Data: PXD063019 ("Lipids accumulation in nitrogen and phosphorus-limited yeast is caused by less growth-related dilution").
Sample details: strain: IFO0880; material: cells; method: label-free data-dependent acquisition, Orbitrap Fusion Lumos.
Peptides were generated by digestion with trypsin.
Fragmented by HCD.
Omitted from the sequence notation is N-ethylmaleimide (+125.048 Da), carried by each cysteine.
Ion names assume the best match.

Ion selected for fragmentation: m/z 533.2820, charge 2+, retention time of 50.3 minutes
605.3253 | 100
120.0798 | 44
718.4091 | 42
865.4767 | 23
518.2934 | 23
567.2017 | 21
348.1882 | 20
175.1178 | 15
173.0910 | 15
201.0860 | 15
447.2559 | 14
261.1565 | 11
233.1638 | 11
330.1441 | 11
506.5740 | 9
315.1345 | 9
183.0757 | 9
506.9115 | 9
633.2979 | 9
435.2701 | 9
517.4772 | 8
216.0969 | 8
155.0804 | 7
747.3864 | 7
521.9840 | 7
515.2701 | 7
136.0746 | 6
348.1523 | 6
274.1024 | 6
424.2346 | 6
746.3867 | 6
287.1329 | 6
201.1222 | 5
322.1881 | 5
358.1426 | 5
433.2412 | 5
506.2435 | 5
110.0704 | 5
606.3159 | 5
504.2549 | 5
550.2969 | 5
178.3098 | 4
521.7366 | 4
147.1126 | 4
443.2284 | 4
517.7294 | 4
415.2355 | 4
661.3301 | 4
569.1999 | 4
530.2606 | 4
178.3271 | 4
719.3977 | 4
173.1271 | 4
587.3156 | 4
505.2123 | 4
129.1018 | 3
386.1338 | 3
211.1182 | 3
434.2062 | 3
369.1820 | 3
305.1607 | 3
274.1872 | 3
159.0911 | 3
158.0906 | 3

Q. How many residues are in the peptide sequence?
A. 11 residues.

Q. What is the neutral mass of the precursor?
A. 1064.549 Da, which is the difference m/z − 1.00728 multiplied by 2.

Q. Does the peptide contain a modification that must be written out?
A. None to report.

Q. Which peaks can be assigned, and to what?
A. y1 (147.1126), y3 (261.1565), y4 (348.1882), y5 (447.2559), y6 (518.2934), y7 (605.3253), y8 (718.4091), y9 (865.4767), y9++ (433.2412), b2 (201.0860), b3 (348.1523), y1-H2O (129.1018), y7-H2O (587.3156), y9-H2O++ (424.2346), b2-H2O (183.0757), b3-H2O (330.1441), b4-H2O (443.2284), b5-H2O (530.2606), a2 (173.0910), LS-CO internal (173.1271), LS internal (201.1222), immonium F (120.0798)

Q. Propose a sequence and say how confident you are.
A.
- EAFLSAVSGGK | very high

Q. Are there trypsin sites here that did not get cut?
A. Zero missed sites.

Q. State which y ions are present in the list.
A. y1, y3, y4, y5, y6, y7, y8 and y9.